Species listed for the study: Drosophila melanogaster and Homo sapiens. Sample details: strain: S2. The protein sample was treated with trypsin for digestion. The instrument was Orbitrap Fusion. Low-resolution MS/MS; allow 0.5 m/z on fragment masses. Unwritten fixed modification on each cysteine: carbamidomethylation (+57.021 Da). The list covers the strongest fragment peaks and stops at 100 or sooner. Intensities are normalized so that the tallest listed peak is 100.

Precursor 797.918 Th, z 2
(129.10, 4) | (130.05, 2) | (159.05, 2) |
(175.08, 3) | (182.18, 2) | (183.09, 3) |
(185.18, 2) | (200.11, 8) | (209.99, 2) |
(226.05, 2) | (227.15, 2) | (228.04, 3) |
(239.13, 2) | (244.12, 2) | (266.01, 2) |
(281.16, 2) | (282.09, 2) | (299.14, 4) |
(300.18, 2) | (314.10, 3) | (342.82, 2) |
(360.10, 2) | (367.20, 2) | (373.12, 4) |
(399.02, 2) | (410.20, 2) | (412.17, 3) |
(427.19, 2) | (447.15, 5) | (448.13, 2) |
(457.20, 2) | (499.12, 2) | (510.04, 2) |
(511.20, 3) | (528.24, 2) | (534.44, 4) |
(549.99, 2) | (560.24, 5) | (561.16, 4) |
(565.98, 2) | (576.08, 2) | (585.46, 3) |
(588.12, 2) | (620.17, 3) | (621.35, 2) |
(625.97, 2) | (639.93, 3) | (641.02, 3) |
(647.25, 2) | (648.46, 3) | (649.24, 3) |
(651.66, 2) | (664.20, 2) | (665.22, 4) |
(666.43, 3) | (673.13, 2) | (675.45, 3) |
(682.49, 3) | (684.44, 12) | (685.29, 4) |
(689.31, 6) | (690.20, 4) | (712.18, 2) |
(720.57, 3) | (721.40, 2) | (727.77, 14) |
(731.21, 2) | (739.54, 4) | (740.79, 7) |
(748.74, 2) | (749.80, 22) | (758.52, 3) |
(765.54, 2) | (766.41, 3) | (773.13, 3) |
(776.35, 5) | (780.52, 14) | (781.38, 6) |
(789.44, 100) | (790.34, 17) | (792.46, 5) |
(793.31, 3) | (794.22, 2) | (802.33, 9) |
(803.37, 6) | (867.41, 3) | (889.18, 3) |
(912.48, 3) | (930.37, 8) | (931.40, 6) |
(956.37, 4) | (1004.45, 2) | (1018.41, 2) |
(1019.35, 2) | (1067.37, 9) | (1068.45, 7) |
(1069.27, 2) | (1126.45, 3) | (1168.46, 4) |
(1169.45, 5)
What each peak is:
175.08: y1
360.10: y3
447.15: y4
560.24: y5
689.31: y6
802.33: y7
930.37: y8
1067.37: y9
1168.46: y10
684.44: y12 2+
228.04: b2
299.14: b3
665.22: b6
912.48: y8-H2O
281.16: b3-H2O
410.20: b4-NH3
511.20: b5-NH3
776.35: b7-NH3
1018.41: b9-NH3
200.11: a2
803.37: y7 13C
931.40: y8 13C
1019.35: b9-NH3 13C
1068.45: y9 13C
Interpretation: QVAQTHQIEISGQR [99%]
Monoisotopic mass: 1593.8223 Da
Explained intensity: 25%
Backbone bonds with an ion: 11 of 13
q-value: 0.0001
Protein: Replication factor C subunit 3 (RfC38, Q7KLW6)
Measured neutral mass: 1593.821 Da